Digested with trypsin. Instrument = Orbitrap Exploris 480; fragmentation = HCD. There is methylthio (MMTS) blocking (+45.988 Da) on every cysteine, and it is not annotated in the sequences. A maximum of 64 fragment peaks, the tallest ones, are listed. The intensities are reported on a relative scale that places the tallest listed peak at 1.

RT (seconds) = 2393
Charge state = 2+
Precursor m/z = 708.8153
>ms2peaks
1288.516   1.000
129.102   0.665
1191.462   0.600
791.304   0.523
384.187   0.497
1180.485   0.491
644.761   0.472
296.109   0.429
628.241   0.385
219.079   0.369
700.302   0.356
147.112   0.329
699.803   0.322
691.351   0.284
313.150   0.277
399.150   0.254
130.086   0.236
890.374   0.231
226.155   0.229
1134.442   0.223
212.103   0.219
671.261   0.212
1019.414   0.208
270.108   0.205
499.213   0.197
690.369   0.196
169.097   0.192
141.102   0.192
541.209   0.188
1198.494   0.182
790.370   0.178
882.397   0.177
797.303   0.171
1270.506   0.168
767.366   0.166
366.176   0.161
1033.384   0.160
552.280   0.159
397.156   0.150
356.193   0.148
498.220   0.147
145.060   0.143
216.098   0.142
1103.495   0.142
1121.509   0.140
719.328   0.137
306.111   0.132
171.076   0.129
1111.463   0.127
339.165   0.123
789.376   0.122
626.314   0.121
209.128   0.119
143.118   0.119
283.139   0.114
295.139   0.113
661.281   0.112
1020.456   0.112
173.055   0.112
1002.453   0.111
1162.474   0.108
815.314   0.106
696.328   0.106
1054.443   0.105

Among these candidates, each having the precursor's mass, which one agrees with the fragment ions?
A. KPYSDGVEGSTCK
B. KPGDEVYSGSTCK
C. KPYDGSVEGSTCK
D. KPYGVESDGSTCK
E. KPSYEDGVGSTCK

Final answer: B, KPGDEVYSGSTCK. Count the b and y ions that match: 11 for A, 18 for B, 11 for C, 11 for D and 11 for E.

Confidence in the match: 0.90
Ions assigned: 129.10 = y_1-H2O, 130.09 = y_1-NH3, 145.06 = int. SG, 147.11 = y_1, 173.06 = int. GD, 209.13 = b_2-NH3, 226.16 = b_2, 270.11 = int. PGD, 296.11 = y_2, 306.11 = y_6-NH3^2+, 397.16 = y_3, 399.15 = int. PGDE, 498.22 = int. PGDEV, 541.21 = y_5, 626.31 = b_6, 628.24 = y_6, 644.76 = y_12^2+, 661.28 = int. PGDEVY, 699.80 = p-H2O^2+, 700.30 = p-NH3^2+, 789.38 = b_7, 791.30 = y_7, 890.37 = y_8, 1002.45 = b_10-H2O, 1019.41 = y_9, 1020.46 = b_10, 1103.50 = b_11-H2O, 1121.51 = b_11, 1134.44 = y_10, 1191.46 = y_11, 1270.51 = b_12, 1288.52 = y_12